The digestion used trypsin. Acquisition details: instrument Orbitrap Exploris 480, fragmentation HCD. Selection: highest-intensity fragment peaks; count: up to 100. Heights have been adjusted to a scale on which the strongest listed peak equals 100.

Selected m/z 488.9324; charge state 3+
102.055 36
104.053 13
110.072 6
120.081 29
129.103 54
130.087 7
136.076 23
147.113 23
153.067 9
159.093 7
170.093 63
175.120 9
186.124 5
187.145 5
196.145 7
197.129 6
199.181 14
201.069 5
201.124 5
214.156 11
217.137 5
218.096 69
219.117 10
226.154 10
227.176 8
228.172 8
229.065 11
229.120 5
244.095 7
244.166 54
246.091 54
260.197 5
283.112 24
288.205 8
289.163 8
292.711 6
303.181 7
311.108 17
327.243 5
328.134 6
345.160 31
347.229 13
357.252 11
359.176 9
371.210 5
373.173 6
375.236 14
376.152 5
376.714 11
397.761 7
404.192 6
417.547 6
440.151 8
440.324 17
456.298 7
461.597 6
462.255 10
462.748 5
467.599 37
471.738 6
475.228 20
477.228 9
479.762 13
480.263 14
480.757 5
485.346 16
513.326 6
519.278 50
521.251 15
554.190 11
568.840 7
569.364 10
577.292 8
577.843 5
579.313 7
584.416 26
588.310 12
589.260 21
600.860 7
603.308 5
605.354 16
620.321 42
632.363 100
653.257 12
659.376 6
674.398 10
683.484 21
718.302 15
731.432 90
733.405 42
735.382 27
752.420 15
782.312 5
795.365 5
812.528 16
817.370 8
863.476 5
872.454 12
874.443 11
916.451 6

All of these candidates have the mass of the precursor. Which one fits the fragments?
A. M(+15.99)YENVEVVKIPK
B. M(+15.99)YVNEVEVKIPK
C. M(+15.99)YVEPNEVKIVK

It is A, M(+15.99)YENVEVVKIPK.

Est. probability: 99%
Fragment assignments: 129.103 y1-H2O | 244.166 y2 | 467.599 precursor-CH4SO³⁺ | 102.055 imm E | 584.416 y5 | 283.112 a2 | 136.076 imm Y | 147.113 y1 | 683.484 y6 | 589.260 b5-CH4SO | 440.324 VVKI internal | 311.108 b2 | 485.346 y4 | 812.528 y7 | 718.302 b6-CH4SO | 104.053 imm M | 653.257 b5 | 357.252 y3 | 554.190 b4 | 226.154 y2-H2O | 440.151 b3 | 397.761 y7-H2O²⁺ | 568.840 y10-H2O²⁺ | 130.087 y1-NH3 | 456.298 y8²⁺ | 292.711 y5²⁺ | 916.451 b8-CH4SO | 659.376 y11²⁺ | 513.326 y9²⁺ | 327.243 VVK internal | 376.152 b3-CH4SO | 782.312 b6 | 577.843 y10²⁺